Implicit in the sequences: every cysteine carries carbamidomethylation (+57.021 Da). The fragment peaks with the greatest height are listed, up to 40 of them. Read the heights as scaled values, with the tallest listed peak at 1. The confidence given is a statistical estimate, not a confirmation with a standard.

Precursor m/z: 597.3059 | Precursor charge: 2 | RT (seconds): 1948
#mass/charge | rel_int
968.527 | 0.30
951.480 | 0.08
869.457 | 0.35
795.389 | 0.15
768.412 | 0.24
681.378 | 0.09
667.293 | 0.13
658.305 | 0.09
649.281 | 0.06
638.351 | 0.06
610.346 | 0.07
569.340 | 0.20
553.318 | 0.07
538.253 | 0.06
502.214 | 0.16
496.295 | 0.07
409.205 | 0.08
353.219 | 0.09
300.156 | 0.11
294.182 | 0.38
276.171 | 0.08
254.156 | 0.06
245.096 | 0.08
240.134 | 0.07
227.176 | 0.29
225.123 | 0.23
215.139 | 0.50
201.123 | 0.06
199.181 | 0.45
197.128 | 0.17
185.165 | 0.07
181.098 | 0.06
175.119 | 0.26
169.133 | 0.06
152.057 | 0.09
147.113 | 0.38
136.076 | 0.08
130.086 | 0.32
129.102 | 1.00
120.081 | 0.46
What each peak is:
129.10,y1-H2O
215.14,a2
120.08,imm. F
147.11,y1
294.18,y2
130.09,y1-NH3
225.12,b2-H2O
502.21,internal KEED
795.39,y6
667.29,y5
300.16,b3
276.17,y2-H2O
409.21,y3
951.48,y8
538.25,y4
638.35,b6-H2O
649.28,y5-H2O
Match: ELGVKEEDFK
Probability correct: 99%
Elemental formula: C53H84N12O19
Calculated mass: 1192.5976 Da
Explained intensity: 56%
Bonds covered: 8 of 9
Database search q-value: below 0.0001
From protein: Probable alcohol dehydrogenase (PMI0657, B4ESZ6)
Precursor neutral mass: 1192.597 Da
Residues whose order the peaks leave open: E1-L2

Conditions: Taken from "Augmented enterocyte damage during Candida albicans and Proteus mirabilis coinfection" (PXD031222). Species in the dataset: Candida albicans and Proteus mirabilis HI4320. Sample details: strain: HI4320; medium: KBM cell culture medium; treatment: none (unconditioned medium); time: 5 h. Enzyme: trypsin. The mass spectrometer used for acquisition was Q Exactive HF.